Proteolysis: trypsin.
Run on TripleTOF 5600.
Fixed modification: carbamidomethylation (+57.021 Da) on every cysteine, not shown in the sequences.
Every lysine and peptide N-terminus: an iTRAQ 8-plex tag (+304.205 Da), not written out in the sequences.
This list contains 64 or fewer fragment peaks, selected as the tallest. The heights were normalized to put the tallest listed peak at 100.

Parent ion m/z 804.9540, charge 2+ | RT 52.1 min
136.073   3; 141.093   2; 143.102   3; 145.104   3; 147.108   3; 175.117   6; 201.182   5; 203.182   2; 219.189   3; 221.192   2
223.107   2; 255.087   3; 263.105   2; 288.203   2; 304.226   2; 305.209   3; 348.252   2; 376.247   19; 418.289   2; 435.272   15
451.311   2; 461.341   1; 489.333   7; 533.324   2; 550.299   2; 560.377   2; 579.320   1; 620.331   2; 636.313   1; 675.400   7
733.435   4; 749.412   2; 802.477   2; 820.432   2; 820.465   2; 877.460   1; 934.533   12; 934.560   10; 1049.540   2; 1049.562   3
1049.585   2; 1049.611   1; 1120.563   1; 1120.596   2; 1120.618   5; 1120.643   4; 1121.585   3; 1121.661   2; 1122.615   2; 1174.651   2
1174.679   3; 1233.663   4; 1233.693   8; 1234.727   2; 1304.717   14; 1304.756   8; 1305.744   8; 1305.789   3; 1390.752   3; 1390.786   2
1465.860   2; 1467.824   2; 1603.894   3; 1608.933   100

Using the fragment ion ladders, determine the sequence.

Precursor m/z 804.9540, charge 2+, neutral mass 1607.893 Da.

y ladder, read from the C-terminal end, beginning with water plus a proton (19.018):
y1 175.117: +156.099 = R
y2 288.203: +113.086 = L/I
y3 435.272: +147.069 = F
y4 550.299: +115.027 = D
y 934.533: +384.234 = a gap, left open
y 1049.562: +115.029 = D
y 1120.596: +71.034 = A
y 1233.693: +113.097 = L/I
Going from the last y ion to the whole peptide (MH+): 375.21 = A with the terminal +304.21

b ladder from the N-terminus, baseline proton = 1.007:
b1 376.247: +375.240 = A with the terminal +304.21
b2 489.333: +113.086 = L/I
b3 560.377: +71.044 = A
b4 675.400: +115.023 = D
b 1174.651: +499.251 = a gap, left open
Mass difference, last b ion to MH+ minus H2O: 416.24 = a gap, left open

Putting the steps together: ALAD[gap 384.234]DFLR. This is not a full sequence. Each L may be isoleucine.

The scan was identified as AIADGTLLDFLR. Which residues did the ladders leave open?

GTLL accounts for the 384.234 gap (calc. 384.237).
Its calculated mass is 1607.919 Da, and the precursor gives 1607.893.

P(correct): 99%
Ions assigned: 175.117 y1 | 288.203 y2 | 348.252 a1 | 376.247 b1 | 435.272 y3 | 461.341 a2 | 489.333 b2 | 550.299 y4 | 560.377 b3 | 675.400 b4 | 934.533 y8 | 1049.562 y9 | 1120.596 y10 | 1174.651 b9 | 1233.693 y11 | 1608.933 prec